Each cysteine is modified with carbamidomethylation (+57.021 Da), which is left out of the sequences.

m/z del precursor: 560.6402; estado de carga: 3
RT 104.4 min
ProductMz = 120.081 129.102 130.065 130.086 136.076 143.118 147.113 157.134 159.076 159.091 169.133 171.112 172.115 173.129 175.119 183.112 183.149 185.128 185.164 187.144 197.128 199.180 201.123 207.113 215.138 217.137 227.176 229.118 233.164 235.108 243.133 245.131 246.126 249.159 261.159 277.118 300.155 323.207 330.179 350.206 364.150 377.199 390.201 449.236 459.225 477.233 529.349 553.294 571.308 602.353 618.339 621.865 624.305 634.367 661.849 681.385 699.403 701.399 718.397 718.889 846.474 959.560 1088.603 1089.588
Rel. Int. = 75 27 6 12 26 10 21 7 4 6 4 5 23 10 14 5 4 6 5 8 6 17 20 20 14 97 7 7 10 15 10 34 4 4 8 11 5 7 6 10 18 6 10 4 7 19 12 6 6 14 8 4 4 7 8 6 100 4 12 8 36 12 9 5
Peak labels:
m/z 699.403: y6
m/z 217.137: a2
m/z 120.081: imm(F)
m/z 846.474: y7
m/z 245.131: b2
m/z 129.102: y1-18
m/z 147.113: y1
m/z 201.123: int LS
m/z 207.113: int SF-28
m/z 477.233: int LSFE
m/z 364.150: int SFE
m/z 199.180: int LL-28
m/z 235.108: int SF
m/z 215.138: int EL-28
m/z 602.353: y5
m/z 959.560: y8
m/z 718.397: y12(2+)
m/z 130.086: y1-17
m/z 277.118: int FE
m/z 390.201: int FEL
m/z 173.129: int LS-28
m/z 350.206: y6(2+)
m/z 243.133: int EL
m/z 233.164: int LF-28
m/z 1088.603: y9
m/z 661.849: y11(2+)
m/z 618.339: y10(2+)
m/z 261.159: int LF
m/z 323.207: int PPK
m/z 227.176: int LL
m/z 681.385: y6-18
m/z 377.199: y3
m/z 183.112: int LS-18
Plausible peptides:
  MLLSFELFPPKTEK [0.99]
Modified residues: none | Elemental formula: C80H126N16O21S | Monoisotopic mass: 1678.9004 Da | Mass error: -1.0 ppm | Cleavages seen: 10 of 13 | Order not fixed by the main ion series: M1-L2, P10-K11, T12-E13

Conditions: Protein digestion was performed with trypsin.